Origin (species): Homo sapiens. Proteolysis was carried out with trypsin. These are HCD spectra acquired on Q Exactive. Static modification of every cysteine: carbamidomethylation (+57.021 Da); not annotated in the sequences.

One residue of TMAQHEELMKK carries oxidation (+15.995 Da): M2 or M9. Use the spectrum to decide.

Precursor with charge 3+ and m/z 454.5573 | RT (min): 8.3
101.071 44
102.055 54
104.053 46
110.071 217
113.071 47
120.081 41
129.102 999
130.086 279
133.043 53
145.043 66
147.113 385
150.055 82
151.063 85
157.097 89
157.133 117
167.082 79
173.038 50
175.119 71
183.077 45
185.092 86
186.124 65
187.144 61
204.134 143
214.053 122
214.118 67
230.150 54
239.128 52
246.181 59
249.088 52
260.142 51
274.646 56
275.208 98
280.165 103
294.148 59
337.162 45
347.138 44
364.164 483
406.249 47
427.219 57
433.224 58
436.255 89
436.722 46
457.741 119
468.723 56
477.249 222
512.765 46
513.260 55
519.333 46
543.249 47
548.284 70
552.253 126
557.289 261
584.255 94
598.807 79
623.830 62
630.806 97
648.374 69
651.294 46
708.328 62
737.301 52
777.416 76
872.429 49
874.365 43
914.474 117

M2 carries the modification: TM(ox)AQHEELMKK. The site that agrees with y7++ at 457.741, y9++ at 557.289 and y7 at 914.474 is M2 and not M9.

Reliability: 0.99
Matched peaks: 101.071 [imm. Q]; 102.055 [imm. E]; 104.053 [imm. M]; 110.071 [imm. H]; 129.102 [y1-H2O]; 130.086 [y1-NH3]; 147.113 [y1]; 185.092 [b2-CH4SO]; 249.088 [b2]; 275.208 [y2]; 337.162 [int AQH]; 347.138 [int M(ox)AQ]; 406.249 [y3]; 433.224 [precursor-CH4SO+++]; 457.741 [y7++]; 512.765 [y8-H2O++]; 513.260 [y8-NH3++]; 519.333 [y4]; 548.284 [y9-H2O++]; 557.289 [y9++]; 598.807 [y10-CH4SO++]; 630.806 [y10++]; 648.374 [y5]; 777.416 [y6]; 914.474 [y7]